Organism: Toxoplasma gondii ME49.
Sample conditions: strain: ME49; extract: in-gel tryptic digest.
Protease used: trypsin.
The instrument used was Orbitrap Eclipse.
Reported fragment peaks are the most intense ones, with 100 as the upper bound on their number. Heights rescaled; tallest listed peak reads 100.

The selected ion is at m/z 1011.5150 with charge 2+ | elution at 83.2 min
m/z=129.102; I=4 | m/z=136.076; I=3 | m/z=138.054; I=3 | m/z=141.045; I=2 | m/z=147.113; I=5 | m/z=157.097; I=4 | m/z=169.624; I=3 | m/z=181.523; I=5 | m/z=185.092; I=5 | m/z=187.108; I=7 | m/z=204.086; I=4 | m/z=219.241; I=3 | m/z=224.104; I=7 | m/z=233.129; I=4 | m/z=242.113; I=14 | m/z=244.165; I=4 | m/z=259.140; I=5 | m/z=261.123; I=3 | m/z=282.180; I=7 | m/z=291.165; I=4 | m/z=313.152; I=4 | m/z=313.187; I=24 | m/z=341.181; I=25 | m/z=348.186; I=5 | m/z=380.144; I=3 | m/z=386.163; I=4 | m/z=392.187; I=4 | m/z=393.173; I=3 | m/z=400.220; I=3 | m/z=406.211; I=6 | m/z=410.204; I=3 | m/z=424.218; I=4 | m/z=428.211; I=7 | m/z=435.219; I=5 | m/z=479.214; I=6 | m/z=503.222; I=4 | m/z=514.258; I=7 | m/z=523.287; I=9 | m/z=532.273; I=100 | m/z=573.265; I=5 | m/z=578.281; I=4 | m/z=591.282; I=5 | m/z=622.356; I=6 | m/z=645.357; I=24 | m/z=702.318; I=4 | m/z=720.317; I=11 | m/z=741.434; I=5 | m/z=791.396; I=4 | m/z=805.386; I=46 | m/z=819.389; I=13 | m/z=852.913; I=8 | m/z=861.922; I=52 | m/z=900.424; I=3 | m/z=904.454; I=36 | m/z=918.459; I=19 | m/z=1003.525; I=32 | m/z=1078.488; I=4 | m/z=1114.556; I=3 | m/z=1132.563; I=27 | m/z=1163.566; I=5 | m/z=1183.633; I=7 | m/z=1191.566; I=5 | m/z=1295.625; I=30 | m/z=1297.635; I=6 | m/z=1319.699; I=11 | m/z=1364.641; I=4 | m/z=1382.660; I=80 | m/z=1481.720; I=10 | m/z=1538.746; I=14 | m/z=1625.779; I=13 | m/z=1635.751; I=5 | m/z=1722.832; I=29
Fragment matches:
147.113 y1
291.165 y3
348.186 y4
435.219 y5
532.273 y6
645.357 y7
805.386 y8
904.454 y9
1003.525 y10
1132.563 y11
1295.625 y12
1382.660 y13
1481.720 y14
1538.746 y15
1625.779 y16
1722.832 y17
861.922 y17^2
918.459 y18^2
187.108 b2
129.102 y1-H2O
514.258 y6-H2O
1114.556 y11-H2O
1364.641 y13-H2O
852.913 y17-H2O^2
282.180 b3-H2O
523.287 b6-H2O
622.356 b7-H2O
157.097 int GV
185.092 int PS
224.104 int PSG-H2O
242.113 int PSG
341.181 int PSGV
380.144 int SYE
386.163 int PSGGS
428.211 int PSGVS
479.214 int VSYE
136.076 immonium Y
Best candidate: VSLPSGVSYEVVC(cam)LPSGGSK (prob. 0.99)
Modifications: carbamidomethylation on C13 | Elemental formula: C88H144N22O30S | Calculated monoisotopic mass: 2021.0139 Da | Explained intensity: 78% | Backbone bonds with an ion: 17 of 19 | Protein: peptidylprolyl isomerase (TGME49_285850, S8F5H8) | Taxon: Toxoplasma gondii | Observed mass: 2021.015 Da | Stretches of unproven order: V1-S2, G18-S19